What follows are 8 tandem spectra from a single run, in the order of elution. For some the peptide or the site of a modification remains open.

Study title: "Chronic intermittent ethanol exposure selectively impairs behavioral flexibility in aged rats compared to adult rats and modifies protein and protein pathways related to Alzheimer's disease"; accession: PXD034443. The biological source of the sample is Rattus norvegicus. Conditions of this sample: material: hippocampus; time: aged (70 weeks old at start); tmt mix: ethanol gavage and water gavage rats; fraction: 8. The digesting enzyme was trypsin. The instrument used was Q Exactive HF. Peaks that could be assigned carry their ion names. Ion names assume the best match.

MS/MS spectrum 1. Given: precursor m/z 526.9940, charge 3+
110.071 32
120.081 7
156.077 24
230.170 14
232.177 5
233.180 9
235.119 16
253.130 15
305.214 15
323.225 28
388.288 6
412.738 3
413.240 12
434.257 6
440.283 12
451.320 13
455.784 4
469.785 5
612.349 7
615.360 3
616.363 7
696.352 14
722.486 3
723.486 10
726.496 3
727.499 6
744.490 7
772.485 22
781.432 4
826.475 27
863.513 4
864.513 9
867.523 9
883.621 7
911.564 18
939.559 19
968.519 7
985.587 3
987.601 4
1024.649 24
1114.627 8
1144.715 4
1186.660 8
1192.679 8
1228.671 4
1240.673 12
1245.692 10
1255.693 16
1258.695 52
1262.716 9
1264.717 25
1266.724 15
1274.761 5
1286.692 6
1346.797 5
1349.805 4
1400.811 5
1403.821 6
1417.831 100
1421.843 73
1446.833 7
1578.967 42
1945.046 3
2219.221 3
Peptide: no peptide assigned

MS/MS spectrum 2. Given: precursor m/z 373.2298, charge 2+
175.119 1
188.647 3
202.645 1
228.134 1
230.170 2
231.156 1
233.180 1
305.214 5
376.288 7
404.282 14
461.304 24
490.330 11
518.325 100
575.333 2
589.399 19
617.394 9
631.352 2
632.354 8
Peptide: no confident match

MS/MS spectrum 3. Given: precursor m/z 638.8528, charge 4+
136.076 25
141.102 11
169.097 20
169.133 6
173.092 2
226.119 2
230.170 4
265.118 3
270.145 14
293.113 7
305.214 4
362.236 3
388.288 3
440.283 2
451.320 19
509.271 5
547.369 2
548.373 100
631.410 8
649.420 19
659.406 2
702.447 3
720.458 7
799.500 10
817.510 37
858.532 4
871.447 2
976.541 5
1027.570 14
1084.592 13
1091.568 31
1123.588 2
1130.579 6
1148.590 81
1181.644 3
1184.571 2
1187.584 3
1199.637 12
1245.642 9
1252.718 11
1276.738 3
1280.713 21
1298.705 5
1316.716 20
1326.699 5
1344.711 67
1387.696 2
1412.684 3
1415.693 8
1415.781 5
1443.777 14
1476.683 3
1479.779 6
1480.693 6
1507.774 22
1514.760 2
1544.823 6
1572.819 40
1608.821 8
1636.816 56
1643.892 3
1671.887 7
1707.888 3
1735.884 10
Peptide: no peptide assigned

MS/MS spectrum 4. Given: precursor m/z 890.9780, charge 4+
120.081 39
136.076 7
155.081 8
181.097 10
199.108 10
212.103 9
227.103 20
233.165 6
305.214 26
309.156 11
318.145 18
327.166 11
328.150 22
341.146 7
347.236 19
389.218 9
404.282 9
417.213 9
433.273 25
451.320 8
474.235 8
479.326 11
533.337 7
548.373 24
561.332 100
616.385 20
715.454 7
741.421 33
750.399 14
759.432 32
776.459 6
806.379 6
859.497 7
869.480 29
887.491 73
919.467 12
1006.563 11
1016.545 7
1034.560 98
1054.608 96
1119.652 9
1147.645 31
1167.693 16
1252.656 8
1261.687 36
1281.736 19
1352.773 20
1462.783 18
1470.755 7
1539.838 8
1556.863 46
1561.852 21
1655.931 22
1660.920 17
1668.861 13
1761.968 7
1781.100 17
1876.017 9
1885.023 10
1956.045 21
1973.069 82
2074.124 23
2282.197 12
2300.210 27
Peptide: none found

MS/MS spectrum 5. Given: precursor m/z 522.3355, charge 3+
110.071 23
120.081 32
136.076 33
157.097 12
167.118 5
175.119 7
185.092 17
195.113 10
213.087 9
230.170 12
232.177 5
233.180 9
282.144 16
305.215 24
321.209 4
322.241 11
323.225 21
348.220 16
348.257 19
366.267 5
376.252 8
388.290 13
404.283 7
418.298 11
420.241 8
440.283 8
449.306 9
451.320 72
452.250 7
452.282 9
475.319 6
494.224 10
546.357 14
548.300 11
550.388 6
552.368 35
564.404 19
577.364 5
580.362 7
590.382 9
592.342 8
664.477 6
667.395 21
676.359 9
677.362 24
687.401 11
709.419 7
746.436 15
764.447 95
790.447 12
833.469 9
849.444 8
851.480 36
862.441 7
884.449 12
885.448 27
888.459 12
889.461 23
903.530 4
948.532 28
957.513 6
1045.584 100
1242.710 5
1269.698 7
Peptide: not identified

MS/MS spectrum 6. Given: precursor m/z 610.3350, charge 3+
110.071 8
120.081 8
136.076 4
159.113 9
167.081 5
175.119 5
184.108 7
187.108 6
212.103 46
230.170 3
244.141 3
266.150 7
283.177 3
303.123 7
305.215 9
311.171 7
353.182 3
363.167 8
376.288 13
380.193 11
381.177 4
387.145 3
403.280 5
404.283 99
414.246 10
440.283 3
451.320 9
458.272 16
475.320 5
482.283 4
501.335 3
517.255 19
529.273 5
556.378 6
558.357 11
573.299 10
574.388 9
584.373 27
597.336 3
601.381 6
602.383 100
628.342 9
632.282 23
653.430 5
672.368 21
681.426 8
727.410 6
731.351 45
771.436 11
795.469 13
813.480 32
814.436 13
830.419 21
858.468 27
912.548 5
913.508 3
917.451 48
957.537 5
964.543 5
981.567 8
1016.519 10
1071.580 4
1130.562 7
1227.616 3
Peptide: unknown

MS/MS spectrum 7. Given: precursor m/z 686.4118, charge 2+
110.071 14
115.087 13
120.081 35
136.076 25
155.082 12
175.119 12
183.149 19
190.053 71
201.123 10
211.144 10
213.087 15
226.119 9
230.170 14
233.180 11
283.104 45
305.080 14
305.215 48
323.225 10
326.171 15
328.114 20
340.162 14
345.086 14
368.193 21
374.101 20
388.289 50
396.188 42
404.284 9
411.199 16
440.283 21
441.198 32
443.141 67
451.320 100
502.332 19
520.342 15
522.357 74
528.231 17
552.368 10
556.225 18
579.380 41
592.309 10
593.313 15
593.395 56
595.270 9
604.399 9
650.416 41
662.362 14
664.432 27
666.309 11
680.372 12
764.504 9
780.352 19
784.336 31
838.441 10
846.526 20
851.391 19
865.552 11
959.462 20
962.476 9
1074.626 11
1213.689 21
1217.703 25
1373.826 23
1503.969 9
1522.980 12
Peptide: none found

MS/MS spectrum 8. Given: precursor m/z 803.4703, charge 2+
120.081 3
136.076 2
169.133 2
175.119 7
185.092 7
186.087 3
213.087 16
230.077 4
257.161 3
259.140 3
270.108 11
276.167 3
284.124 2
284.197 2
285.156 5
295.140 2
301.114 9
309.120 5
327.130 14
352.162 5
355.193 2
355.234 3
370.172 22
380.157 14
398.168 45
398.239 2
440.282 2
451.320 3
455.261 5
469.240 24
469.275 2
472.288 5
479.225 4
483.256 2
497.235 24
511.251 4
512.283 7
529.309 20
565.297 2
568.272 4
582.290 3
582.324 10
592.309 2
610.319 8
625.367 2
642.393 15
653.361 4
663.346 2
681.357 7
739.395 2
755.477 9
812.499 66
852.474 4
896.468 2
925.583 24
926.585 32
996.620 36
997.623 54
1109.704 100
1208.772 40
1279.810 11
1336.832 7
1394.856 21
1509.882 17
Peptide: unidentified